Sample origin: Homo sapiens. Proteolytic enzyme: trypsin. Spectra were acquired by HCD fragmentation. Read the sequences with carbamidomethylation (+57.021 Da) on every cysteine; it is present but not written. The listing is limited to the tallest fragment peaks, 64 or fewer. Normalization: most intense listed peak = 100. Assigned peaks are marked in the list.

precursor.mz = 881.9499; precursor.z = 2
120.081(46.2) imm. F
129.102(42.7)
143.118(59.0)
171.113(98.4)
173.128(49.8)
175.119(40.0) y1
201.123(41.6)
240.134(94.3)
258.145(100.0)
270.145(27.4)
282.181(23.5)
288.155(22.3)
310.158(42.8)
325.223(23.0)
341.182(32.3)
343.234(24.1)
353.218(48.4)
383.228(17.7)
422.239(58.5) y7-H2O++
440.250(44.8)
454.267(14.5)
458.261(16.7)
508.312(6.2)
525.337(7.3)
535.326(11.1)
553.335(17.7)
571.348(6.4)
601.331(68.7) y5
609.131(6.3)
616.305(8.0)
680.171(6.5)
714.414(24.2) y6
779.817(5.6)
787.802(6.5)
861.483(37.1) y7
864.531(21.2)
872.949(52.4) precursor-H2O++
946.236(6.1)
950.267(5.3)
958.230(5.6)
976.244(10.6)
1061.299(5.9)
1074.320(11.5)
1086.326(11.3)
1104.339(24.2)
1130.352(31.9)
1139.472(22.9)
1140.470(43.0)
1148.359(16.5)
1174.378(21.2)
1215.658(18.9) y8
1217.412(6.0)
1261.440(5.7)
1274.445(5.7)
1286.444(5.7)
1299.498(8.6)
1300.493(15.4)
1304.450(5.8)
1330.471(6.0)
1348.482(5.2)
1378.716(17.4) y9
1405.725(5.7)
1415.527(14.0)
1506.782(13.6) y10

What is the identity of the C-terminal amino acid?
Arginine [R].

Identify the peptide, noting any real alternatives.
QQQYK(+226.08)FLPSELR
Match confidence: 90%

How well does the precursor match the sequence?
The computed m/z is 881.9509; the error is therefore -1.1 ppm.

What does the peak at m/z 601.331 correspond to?
The peak at m/z 601.331 is the ion y5, which here means the last 5 residues (PSELR), charge 1+.